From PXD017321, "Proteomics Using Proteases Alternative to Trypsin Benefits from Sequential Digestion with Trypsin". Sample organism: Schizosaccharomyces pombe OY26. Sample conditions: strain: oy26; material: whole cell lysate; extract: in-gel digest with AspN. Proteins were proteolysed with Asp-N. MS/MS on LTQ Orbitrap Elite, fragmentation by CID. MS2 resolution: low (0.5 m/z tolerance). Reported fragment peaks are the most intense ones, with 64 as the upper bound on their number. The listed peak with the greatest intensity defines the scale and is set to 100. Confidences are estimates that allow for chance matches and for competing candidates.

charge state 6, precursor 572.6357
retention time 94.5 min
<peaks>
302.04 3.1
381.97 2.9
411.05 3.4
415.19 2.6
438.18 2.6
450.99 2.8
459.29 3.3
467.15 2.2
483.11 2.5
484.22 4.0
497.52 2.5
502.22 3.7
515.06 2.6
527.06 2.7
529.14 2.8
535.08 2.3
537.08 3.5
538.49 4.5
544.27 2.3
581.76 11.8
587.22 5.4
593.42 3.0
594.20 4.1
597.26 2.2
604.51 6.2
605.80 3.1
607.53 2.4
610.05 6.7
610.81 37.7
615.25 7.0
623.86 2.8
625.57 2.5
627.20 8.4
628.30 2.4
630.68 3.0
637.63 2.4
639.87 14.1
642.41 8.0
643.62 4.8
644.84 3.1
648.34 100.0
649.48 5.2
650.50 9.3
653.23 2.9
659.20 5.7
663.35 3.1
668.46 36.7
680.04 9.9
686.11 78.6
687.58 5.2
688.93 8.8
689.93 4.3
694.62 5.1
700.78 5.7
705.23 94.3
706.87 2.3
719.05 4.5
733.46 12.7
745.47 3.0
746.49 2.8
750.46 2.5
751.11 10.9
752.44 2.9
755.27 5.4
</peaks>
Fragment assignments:
m/z 581.76: y14^3
m/z 610.81: y15^3
m/z 648.34: y16^3
m/z 686.11: y17^3
m/z 302.04: b3
m/z 415.19: b4
m/z 502.22: b5
m/z 615.25: b6
m/z 688.93: b12^2
Peptide: DGELSIFARQC[Carbamidomethyl]VLLSPC[Carbamidomethyl]LRMLPKEHYGLK (very likely)
Formula: C152H248N42O42S3 | Calculated monoisotopic mass: 3429.7723 Da | Precursor error: -0.5 ppm | Backbone bonds with an ion: 8 of 28 | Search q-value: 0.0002 | Source protein: Lysine--tRNA ligase, cytoplasmic (krs1, Q9UUE6)